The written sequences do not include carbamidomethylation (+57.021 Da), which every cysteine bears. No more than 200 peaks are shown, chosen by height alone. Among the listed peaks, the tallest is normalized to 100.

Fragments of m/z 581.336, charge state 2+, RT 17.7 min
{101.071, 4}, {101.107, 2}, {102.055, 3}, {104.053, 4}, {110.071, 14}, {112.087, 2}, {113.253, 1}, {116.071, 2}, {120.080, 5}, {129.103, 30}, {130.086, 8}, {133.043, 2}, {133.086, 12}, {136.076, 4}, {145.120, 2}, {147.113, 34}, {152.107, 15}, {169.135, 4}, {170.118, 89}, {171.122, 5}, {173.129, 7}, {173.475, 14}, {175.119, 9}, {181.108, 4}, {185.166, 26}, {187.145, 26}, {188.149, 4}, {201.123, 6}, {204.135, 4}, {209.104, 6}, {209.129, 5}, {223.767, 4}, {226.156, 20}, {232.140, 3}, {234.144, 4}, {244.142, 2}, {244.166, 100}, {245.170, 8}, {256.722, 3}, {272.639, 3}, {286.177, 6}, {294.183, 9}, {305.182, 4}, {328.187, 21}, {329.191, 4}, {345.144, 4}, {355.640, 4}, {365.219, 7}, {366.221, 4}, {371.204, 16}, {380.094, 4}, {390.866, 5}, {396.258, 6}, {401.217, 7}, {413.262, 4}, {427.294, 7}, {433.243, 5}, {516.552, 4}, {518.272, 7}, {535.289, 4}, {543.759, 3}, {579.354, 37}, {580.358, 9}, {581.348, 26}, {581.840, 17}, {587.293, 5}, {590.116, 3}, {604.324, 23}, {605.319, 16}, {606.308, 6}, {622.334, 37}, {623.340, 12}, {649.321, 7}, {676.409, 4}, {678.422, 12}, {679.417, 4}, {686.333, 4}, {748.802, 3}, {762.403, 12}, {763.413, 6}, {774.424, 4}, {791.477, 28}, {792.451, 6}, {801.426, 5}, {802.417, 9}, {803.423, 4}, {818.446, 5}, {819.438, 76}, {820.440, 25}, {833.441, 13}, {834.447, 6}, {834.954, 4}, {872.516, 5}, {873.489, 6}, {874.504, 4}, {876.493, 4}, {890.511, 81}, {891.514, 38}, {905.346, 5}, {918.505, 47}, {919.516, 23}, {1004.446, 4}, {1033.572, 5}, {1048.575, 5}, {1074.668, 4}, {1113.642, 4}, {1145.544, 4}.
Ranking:
  RVDFSK[hydroxyisobutyryl]VPK | highly likely, 90%
Taxon: Mus musculus | Order not fixed by the main ion series: R1-D3, S5-K6
Peak assignments:
ion	m/z
imm. K	101.11
imm. R-NH3	112.09
imm. F	120.08
y1-H2O	129.10
y1-NH3	130.09
y1	147.11
y2-H2O	226.16
y2	244.17
y2 isotope	245.17
b3	371.20
b6-H2O++	401.22
b4	518.27
b5-H2O	587.29
b6-H2O	801.43
b6-NH3	802.42
b6-NH3 isotope	803.42
b6	819.44
b6 isotope	820.44
a7	890.51
a7 isotope	891.51
b7	918.51
b7 isotope	919.52

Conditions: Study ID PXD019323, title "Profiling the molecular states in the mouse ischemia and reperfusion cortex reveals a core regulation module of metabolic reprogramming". The sample was prepared from Mus musculus. enzyme=trypsin. Which instrument and fragmentation? Q Exactive Plus and HCD.